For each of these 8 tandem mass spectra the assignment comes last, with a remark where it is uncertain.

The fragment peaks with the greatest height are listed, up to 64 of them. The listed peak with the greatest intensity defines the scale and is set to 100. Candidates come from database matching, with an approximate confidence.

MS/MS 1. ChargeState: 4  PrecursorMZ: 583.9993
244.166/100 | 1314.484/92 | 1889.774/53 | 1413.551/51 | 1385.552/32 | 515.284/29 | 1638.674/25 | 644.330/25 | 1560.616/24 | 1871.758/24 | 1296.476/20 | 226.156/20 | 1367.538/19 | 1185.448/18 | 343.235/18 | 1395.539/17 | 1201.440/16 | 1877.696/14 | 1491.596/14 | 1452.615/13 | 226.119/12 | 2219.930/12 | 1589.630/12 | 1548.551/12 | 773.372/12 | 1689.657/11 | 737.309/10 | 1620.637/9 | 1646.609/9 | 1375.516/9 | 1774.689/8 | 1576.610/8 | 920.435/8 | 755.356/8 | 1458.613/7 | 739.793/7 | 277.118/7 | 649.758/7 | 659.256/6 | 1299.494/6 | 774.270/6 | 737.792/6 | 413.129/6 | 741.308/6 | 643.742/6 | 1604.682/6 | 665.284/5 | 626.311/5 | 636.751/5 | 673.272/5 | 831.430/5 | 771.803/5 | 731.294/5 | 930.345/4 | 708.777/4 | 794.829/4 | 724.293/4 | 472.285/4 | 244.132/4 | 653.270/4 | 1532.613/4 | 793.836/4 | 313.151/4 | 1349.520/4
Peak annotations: y2 +PK at 244.166, y3 +V at 343.235, y5 +GD at 515.284, y6 +E at 644.330, y7 +E at 773.372, y8 +F at 920.435, b10 at 1185.448, b11 +E at 1314.484, b12 +V at 1413.551, b13 +F at 1560.616, b14 +E at 1689.657, y2-H2O at 226.156, y6-H2O at 626.311, y7-H2O at 755.356, b11-H2O at 1296.476, b12-H2O at 1395.539, b13-H2O++ at 771.803, int(FE) at 277.118
Best candidate: ASDKPADQY(ph)EEVFEEGDVPK
Chance of being right: 80%
Next best: AS(ph)DKPADQYEEVFEEGDVPK 10%
Too few site-determining ions to place the modification firmly.
Source protein: Pyruvate carboxylase (SMACR_05967, A0A8S8ZUM7) | Protein's organism: Sordaria macrospora

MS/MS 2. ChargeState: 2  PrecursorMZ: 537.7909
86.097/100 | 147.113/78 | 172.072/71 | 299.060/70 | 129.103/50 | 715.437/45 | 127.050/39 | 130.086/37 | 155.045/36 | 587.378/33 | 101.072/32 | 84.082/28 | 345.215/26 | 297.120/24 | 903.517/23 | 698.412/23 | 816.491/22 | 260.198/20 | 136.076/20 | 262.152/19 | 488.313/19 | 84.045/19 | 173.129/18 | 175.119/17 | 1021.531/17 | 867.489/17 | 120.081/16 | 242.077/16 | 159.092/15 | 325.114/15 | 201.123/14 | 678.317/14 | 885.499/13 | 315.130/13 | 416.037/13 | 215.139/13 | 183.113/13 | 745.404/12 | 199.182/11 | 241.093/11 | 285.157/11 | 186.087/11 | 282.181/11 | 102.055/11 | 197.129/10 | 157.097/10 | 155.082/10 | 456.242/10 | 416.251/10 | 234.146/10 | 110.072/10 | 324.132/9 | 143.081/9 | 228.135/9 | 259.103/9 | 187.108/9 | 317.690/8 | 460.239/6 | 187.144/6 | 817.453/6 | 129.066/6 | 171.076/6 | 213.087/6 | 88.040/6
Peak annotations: y1 +K at 147.113, y2 +I at 260.198, y4 +S(fo)L at 488.313, y5 +V at 587.378, y6 +Q at 715.437, y7 +T at 816.491, y8 +S at 903.517, b2 +GN at 172.072, b3 +S at 259.103, y1-H2O at 129.103, y1-NH3 at 130.086, y6-NH3 at 698.412, y8-H2O at 885.499, b2-NH3 at 155.045, b3-H2O at 241.093, b3-NH3 at 242.077, int(QV) at 228.135, Imm-Q-NH3 at 84.045, Imm-K-NH3 at 84.082, Imm-L/I at 86.097, Imm-Q at 101.072
Best candidate: GNSTQVS(fo)LIK
Chance of being right: 90%
Molecular formula: C45H79N13O17 | Source protein: 14-3-3 domain-containing protein (SMACR_00625, A0A8S8ZRF9) | Protein's organism: Sordaria macrospora

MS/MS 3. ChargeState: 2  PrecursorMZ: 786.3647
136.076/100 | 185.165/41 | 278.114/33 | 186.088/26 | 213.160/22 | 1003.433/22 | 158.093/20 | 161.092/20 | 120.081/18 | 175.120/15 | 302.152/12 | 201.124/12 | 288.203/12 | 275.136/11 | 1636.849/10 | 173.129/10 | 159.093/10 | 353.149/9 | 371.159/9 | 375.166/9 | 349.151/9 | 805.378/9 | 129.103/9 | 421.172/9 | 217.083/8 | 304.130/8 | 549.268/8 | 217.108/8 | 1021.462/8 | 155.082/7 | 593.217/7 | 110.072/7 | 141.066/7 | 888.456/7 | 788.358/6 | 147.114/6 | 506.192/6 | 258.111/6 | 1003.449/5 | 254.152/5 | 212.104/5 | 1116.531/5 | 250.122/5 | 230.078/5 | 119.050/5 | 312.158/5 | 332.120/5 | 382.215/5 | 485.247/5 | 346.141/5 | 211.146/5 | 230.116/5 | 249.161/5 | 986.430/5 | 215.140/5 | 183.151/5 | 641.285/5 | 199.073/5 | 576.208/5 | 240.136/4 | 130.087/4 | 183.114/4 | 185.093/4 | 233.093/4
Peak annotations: y2 +AA at 161.092, y3 +N at 275.136, b2 +VL at 213.160, b7 at 805.378, y3-NH3 at 258.111, y4-NH3 at 421.172, b6-NH3 at 641.285, b9-H2O at 1003.433, b10-H2O at 1116.531, a2 at 185.165, int(NA-CO) at 158.093, int(LS-CO) at 173.129, int(LS-H2O) at 183.114, int(NA) at 186.088, int(SE-H2O) at 199.073, int(LS) at 201.124, int(SE) at 217.083, int(DN) at 230.078, int(YN) at 278.114, int(YNA) at 349.151, int(EDNF) at 506.192, Imm-F at 120.081, Imm-Y at 136.076
Best candidate: VLSEDNFESLYNAA
Chance of being right: 90%
Molecular formula: C69H102N16O26 | Source protein: Biotin carboxylase (SMACR_09567, A0A8S8ZG96) | Protein's organism: Sordaria macrospora

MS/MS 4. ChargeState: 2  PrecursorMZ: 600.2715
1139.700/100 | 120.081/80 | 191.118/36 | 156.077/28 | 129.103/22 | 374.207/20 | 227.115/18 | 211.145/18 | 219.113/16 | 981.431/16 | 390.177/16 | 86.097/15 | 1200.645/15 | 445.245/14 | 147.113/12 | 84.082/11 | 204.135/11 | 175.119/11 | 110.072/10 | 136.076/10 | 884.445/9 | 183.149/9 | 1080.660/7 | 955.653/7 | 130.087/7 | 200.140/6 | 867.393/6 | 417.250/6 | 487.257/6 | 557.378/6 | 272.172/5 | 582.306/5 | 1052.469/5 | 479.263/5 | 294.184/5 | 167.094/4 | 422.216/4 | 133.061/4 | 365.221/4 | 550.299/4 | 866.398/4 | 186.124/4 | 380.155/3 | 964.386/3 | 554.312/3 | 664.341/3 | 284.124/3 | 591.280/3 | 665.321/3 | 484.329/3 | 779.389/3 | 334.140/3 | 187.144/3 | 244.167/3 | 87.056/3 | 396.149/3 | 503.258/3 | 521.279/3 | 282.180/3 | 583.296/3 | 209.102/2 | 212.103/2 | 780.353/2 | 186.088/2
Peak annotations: y1 +K at 147.113, y2 +F at 294.184, y3 +A at 365.221, y4 +N at 479.263, y5 +A at 550.299, y6 +N(deam) at 665.321, y7 +D at 780.353, y8 +S at 867.393, y9 +N at 981.431, y10 +A at 1052.469, b2 +FA at 219.113, y1-H2O at 129.103, y1-NH3 at 130.087, a2 at 191.118, Imm-K-NH3 at 84.082, Imm-N at 87.056, Imm-F at 120.081
Best candidate: FANSDN(deam)ANAFK
Chance of being right: 55%
Next best: FAN(deam)SDNANAFK 40%
Too few site-determining ions to place the modification firmly.
Source protein: RanBD1 domain-containing protein (SMACR_01879, A0A8S8ZYP0) | Protein's organism: Sordaria macrospora

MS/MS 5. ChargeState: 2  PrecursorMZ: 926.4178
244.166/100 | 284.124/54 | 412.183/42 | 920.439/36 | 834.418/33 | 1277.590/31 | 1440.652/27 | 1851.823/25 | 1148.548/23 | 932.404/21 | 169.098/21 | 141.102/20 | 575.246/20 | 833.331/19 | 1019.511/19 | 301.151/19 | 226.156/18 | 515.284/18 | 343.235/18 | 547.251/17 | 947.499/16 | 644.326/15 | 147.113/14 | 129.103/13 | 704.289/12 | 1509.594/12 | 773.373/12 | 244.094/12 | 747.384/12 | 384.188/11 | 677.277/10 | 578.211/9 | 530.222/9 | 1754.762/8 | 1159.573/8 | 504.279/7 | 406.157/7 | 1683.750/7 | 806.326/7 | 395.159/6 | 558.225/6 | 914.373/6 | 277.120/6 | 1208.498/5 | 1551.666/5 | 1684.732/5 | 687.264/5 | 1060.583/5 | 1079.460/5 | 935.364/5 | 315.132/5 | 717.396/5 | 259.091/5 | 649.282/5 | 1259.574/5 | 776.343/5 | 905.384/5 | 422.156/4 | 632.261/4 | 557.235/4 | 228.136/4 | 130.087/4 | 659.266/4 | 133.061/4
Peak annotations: y1 +K at 147.113, y2 +P at 244.166, y3 +V at 343.235, y5 +GD at 515.284, y6 +E at 644.326, y7 +E at 773.373, y8 +F at 920.439, y9 +V at 1019.511, y10 +E at 1148.548, y11 +E at 1277.590, y12 +Y at 1440.652, y14 +DQ at 1683.750, y15 +A at 1754.762, b2 +PA at 169.098, b3 +D at 284.124, b4 +Q at 412.183, b5 +Y at 575.246, b6 +E at 704.289, b7 +E at 833.331, b8 +V at 932.404, b9 +F at 1079.460, b13 at 1509.594, y1-H2O at 129.103, y1-NH3 at 130.087, y2-H2O at 226.156, y11-H2O at 1259.574, y13-NH3++ at 776.343, b4-NH3 at 395.159, b5-H2O at 557.235, b5-NH3 at 558.225, b6-NH3 at 687.264, a2 at 141.102, a4 at 384.188, a5 at 547.251, precursor at 1851.823, int(DQ) at 244.094, int(EE) at 259.091, int(FE) at 277.120, int(ADQ) at 315.132, int(YEE) at 422.156
Best candidate: PADQYEEVFEEGDVPK
Chance of being right: 99%
Molecular formula: C82H118N18O31 | Source protein: Pyruvate carboxylase (SMACR_05967, A0A8S8ZUM7) | Protein's organism: Sordaria macrospora

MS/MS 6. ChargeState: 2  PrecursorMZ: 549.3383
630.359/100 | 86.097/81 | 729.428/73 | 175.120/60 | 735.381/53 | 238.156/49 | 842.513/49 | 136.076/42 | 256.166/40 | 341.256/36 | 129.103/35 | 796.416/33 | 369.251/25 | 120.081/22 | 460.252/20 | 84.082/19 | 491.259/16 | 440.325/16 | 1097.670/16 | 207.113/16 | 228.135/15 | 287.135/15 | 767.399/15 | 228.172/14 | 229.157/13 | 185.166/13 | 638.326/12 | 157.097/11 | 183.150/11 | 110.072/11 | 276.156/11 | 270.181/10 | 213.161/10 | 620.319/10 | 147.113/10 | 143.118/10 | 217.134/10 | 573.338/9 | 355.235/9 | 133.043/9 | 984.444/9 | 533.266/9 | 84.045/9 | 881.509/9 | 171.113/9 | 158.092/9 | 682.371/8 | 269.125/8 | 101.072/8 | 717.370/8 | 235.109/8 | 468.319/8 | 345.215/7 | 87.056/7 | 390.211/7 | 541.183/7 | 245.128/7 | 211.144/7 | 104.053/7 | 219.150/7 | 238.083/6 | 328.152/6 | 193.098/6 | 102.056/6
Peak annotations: y1 +R at 175.120, y4 +GVE at 460.252, y5 +L at 573.338, y6 +G at 630.359, y7 +V at 729.428, y8 +L at 842.513, b1 +(fo)-K at 157.097, b2 +V at 256.166, b3 +L at 369.251, b4 +V at 468.319, y1-NH3 at 158.092, y2-NH3 at 287.135, b2-H2O at 238.156, a1 at 129.103, a2 at 228.172, a3 at 341.256, a4 at 440.325, precursor at 1097.670, int(GL-CO) at 143.118, int(GL) at 171.113, int(VL-CO) at 185.166, int(VL) at 213.161, int(GLG) at 228.135, int(LVG) at 270.181, Imm-E-H2O at 84.045, Imm-K-NH3 at 84.082, Imm-L/I at 86.097, Imm-E at 102.056
Best candidate: (fo)-KVLVGLGVER
Chance of being right: 70%
Next best: K(fo)VLVGLGVER 10%
Too few site-determining ions to place the modification firmly.

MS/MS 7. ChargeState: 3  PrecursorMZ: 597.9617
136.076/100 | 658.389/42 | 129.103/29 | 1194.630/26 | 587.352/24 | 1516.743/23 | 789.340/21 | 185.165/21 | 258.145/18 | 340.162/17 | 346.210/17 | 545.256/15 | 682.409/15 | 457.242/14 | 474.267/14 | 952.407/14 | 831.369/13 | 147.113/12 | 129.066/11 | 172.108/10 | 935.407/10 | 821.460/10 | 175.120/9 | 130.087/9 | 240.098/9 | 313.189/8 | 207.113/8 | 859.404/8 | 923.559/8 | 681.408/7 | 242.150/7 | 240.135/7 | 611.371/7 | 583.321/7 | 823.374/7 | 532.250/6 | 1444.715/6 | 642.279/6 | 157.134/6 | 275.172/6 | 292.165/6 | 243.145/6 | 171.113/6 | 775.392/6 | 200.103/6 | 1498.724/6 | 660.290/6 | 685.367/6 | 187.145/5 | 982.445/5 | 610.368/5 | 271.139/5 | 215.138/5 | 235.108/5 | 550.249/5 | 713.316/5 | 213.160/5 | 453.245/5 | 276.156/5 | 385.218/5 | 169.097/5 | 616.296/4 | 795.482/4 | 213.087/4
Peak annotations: y1 +K at 147.113, y2 +Q at 275.172, y3 +A at 346.210, y4 +Q at 474.267, y5 +L at 587.352, y6 +A at 658.389, y7 +Y at 821.460, y1-H2O at 129.103, y1-NH3 at 130.087, y2-NH3 at 258.145, y4-NH3 at 457.242, y12-NH3 at 1516.743, b2-H2O at 240.098, b6-H2O at 789.340, b7-H2O at 952.407, int(QA-CO) at 172.108, int(QA) at 200.103, int(YA-CO) at 207.113, int(YA) at 235.108, int(LQ) at 242.150, int(YK) at 292.165, int(ALQ) at 313.189, int(YKEE) at 550.249, Imm-Y at 136.076
Best candidate: EQYKEEYYALQAQK picked at isotope +1
Chance of being right: 90%
Molecular formula: C81H119N19O27

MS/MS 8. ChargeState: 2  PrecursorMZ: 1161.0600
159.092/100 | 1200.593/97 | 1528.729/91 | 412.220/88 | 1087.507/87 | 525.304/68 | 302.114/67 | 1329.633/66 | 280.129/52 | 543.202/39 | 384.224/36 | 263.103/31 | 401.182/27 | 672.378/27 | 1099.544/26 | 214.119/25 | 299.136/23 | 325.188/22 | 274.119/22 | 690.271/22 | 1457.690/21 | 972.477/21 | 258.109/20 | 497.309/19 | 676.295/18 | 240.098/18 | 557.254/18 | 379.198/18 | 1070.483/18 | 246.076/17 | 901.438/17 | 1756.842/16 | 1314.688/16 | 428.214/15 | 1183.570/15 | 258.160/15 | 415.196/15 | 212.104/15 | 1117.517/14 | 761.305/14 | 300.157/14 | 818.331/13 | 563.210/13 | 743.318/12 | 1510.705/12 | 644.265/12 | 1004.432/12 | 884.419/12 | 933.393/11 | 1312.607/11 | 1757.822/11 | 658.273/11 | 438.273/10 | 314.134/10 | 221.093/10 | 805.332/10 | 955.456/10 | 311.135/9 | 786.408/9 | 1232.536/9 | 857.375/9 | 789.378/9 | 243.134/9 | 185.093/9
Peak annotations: y2 +NF at 280.129, y3 +V at 379.198, b2 +SP at 185.093, b3 +N at 299.136, b4 +I at 412.220, b5 +I at 525.304, b6 +F at 672.378, b7 +N at 786.408, b8 +D at 901.438, b9 +A at 972.477, b10 +D at 1087.507, b11 +I at 1200.593, b12 +E at 1329.633, b13 +Q at 1457.690, b14 +A at 1528.729, b16 +ID at 1756.842, y2-NH3 at 263.103, b8-NH3 at 884.419, b9-NH3 at 955.456, b10-NH3 at 1070.483, b11-NH3 at 1183.570, b12-NH3 at 1312.607, a4 at 384.224, a5 at 497.309, int(PN) at 212.104, int(VN) at 214.119, int(EQ-H2O) at 240.098, int(IE) at 243.134, int(EQ) at 258.109, int(DW-CO) at 274.119, int(ADI) at 300.157, int(DW) at 302.114, int(PNI) at 325.188, int(DWV) at 401.182, int(IDW) at 415.196, int(QAID) at 428.214, int(PNII) at 438.273, Imm-W at 159.092
Best candidate: SPNIIFNDADIEQAIDWVNF
Chance of being right: 99%
Molecular formula: C106H153N25O34 | Source protein: Aldehyde dehydrogenase (SMACR_08869, A0A8S8ZEQ2) | Protein's organism: Sordaria macrospora

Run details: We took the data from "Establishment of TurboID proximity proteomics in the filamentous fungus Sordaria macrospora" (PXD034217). Sample from Sordaria macrospora. The study establishes TurboID-based proximity labeling (BioID) in the filamentous fungus Sordaria macrospora, using the STRIPAK complex interactor SCI1 as bait. Four biological replicates of a deletion strain complemented with SCI1-TurboID and four of a control strain expressing free TurboID were biotin-boosted, and biotinylated proteins were affinity-enriched and quantified label-free. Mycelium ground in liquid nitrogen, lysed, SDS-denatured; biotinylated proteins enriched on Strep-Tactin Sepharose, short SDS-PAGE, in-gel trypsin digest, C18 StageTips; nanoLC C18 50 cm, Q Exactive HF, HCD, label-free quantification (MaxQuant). Proteolysis: trypsin. The spectra were recorded on Q Exactive HF. Note that fragments of known charge are reported as if singly charged.